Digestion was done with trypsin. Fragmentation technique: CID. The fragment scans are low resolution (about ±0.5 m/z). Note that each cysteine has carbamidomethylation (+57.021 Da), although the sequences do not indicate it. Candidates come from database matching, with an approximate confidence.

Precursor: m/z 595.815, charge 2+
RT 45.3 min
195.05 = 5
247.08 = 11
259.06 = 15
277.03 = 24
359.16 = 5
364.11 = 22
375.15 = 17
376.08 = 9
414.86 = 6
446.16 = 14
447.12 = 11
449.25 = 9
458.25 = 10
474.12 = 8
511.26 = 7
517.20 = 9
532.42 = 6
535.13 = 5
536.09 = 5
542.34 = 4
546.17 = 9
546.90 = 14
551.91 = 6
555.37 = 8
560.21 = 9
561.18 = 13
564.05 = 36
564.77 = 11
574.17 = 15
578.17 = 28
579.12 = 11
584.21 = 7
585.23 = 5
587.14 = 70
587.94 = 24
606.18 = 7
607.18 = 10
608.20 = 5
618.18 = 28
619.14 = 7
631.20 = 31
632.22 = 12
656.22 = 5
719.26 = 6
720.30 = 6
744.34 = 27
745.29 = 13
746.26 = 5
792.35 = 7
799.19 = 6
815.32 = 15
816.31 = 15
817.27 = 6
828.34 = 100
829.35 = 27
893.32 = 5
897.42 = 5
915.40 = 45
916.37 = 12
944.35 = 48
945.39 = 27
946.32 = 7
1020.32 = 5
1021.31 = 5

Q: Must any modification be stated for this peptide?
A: Yes. Present: oxidation on M2.

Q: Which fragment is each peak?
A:
y3+ +SLR 375.15
y4+ +A 446.16
y5+ +A 517.20
y5++ 259.06
y6+ +N 631.20
y7+ +L 744.34
y8+ +A 815.32
y9+ +E 944.35
y10++ +M[Oxidation] 546.17
b2+ +VM[Oxidation] 247.08
b3+ +E 376.08
b4+ +A 447.12
b5+ +L 560.21
b7+ +NA 745.29
b8+ +A 816.31
b6-H2O+ 656.22
b8-NH3+ 799.19
parent-H2O++ 587.14
y6+ isotope 632.22
b7+ isotope 746.26
b8+ isotope 817.27
y9+ isotope 945.39

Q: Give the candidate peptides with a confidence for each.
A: VM[Oxidation]EALNAASLR
Certainty: 99%

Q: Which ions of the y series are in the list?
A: y3, y4, y5, y6, y7, y8, y9 and y10.

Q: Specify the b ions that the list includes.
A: b2, b3, b4, b5, b7 and b8.

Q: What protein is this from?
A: Glutathione/L-cysteine transport system ATP-binding/permease protein CydD (cydD, P29018), residues 524 to 534.

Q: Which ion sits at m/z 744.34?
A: m/z 744.34 is labelled y7+, which refers to the last 7 residues (LNAASLR), charge 1+.